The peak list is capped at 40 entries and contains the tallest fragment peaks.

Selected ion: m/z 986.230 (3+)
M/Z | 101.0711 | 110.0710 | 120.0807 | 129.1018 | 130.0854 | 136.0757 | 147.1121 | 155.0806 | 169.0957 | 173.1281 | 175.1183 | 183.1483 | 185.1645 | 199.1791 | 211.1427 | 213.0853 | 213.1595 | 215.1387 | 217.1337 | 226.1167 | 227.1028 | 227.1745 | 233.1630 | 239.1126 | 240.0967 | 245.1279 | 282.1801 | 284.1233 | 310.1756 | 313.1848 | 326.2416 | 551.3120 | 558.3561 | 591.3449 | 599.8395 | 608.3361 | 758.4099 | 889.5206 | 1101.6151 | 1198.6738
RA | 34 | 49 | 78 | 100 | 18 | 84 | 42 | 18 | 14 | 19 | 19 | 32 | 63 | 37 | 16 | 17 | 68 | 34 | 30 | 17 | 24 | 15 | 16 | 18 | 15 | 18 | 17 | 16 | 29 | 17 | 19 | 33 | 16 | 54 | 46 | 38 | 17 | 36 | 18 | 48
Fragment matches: [(147.1121, "y1 +K"), (310.1756, "y2 +Y"), (591.3449, "y5 +PAI"), (1101.6151, "y10"), (551.3120, "y10++"), (1198.6738, "y11 +P"), (599.8395, "y11++"), (213.1595, "b2 +VL"), (326.2416, "b3 +L"), (129.1018, "y1-H2O"), (130.0854, "y1-NH3"), (889.5206, "b8-H2O"), (185.1645, "a2"), (169.0957, "internal PA"), (183.1483, "internal LP-CO"), (199.1791, "internal LL-CO"), (211.1427, "internal LP"), (213.0853, "internal PD"), (226.1167, "internal QP"), (227.1028, "internal PE"), (227.1745, "internal LL"), (282.1801, "internal PAI"), (284.1233, "internal PDA"), (313.1848, "internal LAQ"), (608.3361, "internal PPDAVK"), (101.0711, "immonium Q"), (110.0710, "immonium H"), (120.0807, "immonium F"), (136.0757, "immonium Y")]
Putative peptide: VLLFSLPHPEALLAQQPPDAVKPAIYK with an M+1 precursor, probability 0.90
Modifications: none | Formula: C141H223N33O36 | Measured neutral mass: 2955.668 Da (M+1 peak) | Order taken from the database: V1-L2, F4-Q16, P18-K22, P23-I25

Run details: This sample is of Homo sapiens origin. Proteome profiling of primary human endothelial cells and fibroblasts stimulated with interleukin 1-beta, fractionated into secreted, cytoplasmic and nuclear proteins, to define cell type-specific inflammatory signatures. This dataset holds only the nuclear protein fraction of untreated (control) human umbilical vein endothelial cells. The protein sample was treated with trypsin for digestion. Fragmentation: HCD.